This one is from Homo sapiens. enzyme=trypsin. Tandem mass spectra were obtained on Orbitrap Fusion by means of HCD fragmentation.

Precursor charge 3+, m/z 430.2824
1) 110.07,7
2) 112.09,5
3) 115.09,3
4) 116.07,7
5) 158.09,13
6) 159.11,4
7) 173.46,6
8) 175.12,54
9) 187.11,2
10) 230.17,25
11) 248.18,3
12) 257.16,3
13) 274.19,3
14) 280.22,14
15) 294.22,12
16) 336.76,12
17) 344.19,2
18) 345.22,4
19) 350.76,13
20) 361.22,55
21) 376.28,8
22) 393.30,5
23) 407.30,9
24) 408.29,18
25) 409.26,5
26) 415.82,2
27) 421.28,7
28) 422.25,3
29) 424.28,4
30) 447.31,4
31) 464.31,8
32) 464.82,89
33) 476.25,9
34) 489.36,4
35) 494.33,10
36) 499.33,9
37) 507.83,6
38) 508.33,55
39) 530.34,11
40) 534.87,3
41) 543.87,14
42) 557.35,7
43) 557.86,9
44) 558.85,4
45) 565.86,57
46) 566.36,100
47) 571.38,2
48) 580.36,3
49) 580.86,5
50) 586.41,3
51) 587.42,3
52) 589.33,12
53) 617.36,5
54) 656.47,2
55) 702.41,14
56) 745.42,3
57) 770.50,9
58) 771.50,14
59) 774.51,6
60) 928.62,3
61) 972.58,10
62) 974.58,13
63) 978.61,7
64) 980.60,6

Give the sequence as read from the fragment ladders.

The precursor appears at m/z 430.2824 with charge 3+; its neutral mass is 1287.825 Da.

In the y series, reading runs from the C-terminus and begins at water plus a proton (19.018):
y1 175.12: +156.10 = R
y2 274.19: +99.07 = V
y3 361.22: +87.03 = S
y4 476.25: +115.03 = D
y5 589.33: +113.08 = L/I
y6 702.41: +113.08 = L/I
Step from the final y ion to the whole peptide (MH+): 586.42 = K(+229.16) with the terminal +229.16

Start at 1.007 (a proton) and follow the b series from the N-terminus:
b1 587.42: +586.41 = K(+229.16) with the terminal +229.16
b 928.62: +341.20 = a stretch that the mass alone does not identify
Gap between the last b ion and the whole peptide (MH+, less water): 342.20 = a stretch that the mass alone does not identify

Matched to (+229.16)-K(+229.16)IIDSVR, 1287.828 Da calc. Note that the steps do not separate L from I.

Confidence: 99%
Peak annotations:
| m/z | ion |
|---|---|
| 112.09 | immonium R-NH3 |
| 158.09 | y1-NH3 |
| 159.11 | int SV-CO |
| 175.12 | y1 |
| 187.11 | int SV |
| 230.17 | intact tag |
| 257.16 | y2-NH3 |
| 274.19 | y2 |
| 294.22 | b1^2+ |
| 344.19 | y3-NH3 |
| 350.76 | b2^2+ |
| 361.22 | y3 |
| 407.30 | b3^2+ |
| 424.28 | parent-H2O^3+ |
| 464.82 | b4^2+ |
| 476.25 | y4 |
| 499.33 | b5-H2O^2+ |
| 508.33 | b5^2+ |
| 587.42 | b1 |
| 589.33 | y5 |
| 702.41 | y6 |
| 928.62 | b4 |